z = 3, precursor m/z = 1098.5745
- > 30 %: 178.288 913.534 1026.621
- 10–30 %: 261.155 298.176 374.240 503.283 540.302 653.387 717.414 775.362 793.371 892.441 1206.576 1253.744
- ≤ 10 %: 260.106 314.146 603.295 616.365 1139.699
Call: VAFTGSTEVGQQIMQYATQNIIPVTLELGGK
Match probability: 0.90
Other possibilities: none close
Modified residues: none; Chemical formula: C146H237N37O47S; Monoisotopic mass: 3292.7013 Da; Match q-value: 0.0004; Source protein: Aldehyde dehydrogenase B (aldB, P37685); Protein positions: 242-272; Species: Escherichia coli
Interpreted peaks: internal MQ (260.106); y3 (261.155); internal PVT (298.176); internal GQQ (314.146); y4 (374.240); y5 (503.283); internal PVTLE (540.302); y6 (616.365); internal PVTLEL (653.387); y7 (717.414); b8-H2O (775.362); b8 (793.371); b9 (892.441); y9 (913.534); y10 (1026.621); y11 (1139.699); y12 (1253.744)

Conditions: The sample was sourced from Escherichia coli. Recorded for this sample: run type: fraction series; strain: K12; material: affinity pull-down eluate from cell lysate; genotype: SPA-tagged nusG; treatment: anti-FLAG pull-down, bait NusG; extract: sulfo-SDA crosslinked tryptic peptides, peptide size exclusion fraction; fraction: SEC fraction 06. For digestion, trypsin was used. Data acquired on Orbitrap Fusion Lumos.